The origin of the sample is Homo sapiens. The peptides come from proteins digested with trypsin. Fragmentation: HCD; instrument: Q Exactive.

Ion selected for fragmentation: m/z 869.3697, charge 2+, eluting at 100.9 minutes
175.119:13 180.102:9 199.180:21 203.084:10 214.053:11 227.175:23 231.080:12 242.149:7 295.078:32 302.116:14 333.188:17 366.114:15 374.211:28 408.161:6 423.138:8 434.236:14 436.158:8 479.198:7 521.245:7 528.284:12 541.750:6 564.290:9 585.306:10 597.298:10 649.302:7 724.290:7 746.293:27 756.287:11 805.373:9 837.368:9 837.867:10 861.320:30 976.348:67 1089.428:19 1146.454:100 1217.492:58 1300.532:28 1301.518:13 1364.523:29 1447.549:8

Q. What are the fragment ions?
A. y1 (175.119) | a2 (199.180) | b2 (227.175) | int AGI (242.149) | int M[Oxidation]M[Oxidation] (295.078) | y3 (333.188) | int M[Oxidation]M[Oxidation]A (366.114) | b3 (374.211) | int LM[Oxidation]M[Oxidation] (408.161) | int M[Oxidation]M[Oxidation]AG (423.138) | y4 (434.236) | int LM[Oxidation]M[Oxidation]A (479.198) | b4 (521.245) | b5-CH4SO (528.284) | b6-CH4SO (585.306) | y5 (597.298) | b6 (649.302) | y6 (746.293) | y13^2+ (756.287) | prec-CH4SO^2+ (837.368) | prec-CH4SO^2+ M+1 (837.867) | y7 (861.320) | y8 (976.348) | y9 (1089.428) | y10 (1146.454) | y11 (1217.492) | y12-CH4SO (1300.532) | y12 (1364.523)

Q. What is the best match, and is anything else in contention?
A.
#1 LLM[Oxidation]M[Oxidation]AGIDDC[Methylthio]YTSAR: 99%

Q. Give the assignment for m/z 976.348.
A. m/z 976.348 is y8: the last 8 residues (DDCYTSAR), charge 1+.